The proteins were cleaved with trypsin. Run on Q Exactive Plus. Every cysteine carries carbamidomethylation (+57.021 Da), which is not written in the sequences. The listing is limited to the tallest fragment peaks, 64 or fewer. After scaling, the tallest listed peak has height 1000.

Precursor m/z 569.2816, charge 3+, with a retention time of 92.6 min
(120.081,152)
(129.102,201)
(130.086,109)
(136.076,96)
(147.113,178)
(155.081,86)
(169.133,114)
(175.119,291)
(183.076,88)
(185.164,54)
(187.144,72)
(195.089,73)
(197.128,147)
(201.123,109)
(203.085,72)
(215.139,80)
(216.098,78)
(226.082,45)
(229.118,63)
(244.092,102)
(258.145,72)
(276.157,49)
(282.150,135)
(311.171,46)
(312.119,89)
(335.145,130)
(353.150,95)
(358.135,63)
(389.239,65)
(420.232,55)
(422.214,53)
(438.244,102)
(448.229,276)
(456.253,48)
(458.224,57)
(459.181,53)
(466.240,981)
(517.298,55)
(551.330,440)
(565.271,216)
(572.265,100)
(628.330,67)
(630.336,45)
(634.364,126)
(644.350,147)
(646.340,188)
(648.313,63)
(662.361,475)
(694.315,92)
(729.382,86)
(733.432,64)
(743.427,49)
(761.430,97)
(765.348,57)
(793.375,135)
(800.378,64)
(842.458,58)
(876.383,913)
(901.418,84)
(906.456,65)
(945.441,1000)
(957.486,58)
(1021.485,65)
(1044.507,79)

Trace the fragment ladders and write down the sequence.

Precursor m/z 569.2816, charge 3+, neutral mass 1704.823 Da.

y series, C-terminal end first, starting from the mass of water plus a proton (19.018):
y1 147.113: +128.095 = K
y2 276.157: +129.044 = E
y3 389.239: +113.082 = L/I
y4 517.298: +128.059 = Q
y5 646.340: +129.042 = E
y6 793.375: +147.035 = M(+15.99)
y7 906.456: +113.081 = L/I
y8 1021.485: +115.029 = D
Remainder from the last y ion to MH+: 684.35 = an open gap

b-ion series, N-terminus onward, starting at 1.007 (a proton):
b2 215.139: +214.132 = a mass that would fit L/I + T
b4 458.224: +243.085 = a mass that would fit D + Q, or E + N, or G + W
b5 572.265: +114.041 = N
b7 800.378: +228.113 = a mass that would fit D + L/I, or E + V, or M + P

From b 572.265, y 1021.485 and the neutral mass: 113.09 = L/I

Together the steps give [214.132 Da][243.085 Da]NLDLM[Oxidation]EQLEK, with each open stretch written as its mass. Leu and Ile weigh the same, so both are written L.

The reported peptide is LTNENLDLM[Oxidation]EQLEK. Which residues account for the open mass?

214.132: LT, 214.132 by calculation
243.085: NE, 243.086 by calculation
Calculated mass 1704.824 Da; observed 1704.823 Da.

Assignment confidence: almost certain, 99%
Peak labels: 129.102 [y1-H2O], 646.340 [y5], 147.113 [y1], 197.128 [b2-H2O], 793.375 [y6], 130.086 [y1-NH3], 572.265 [b5], 215.139 [b2], 258.145 [y2-H2O], 187.144 [a2], 628.330 [y5-H2O], 389.239 [y3], 906.456 [y7], 1021.485 [y8], 800.378 [b7], 842.458 [y7-CH4SO], 957.486 [y8-CH4SO], 458.224 [b4], 517.298 [y4], 276.157 [y2], 311.171 [b3-H2O]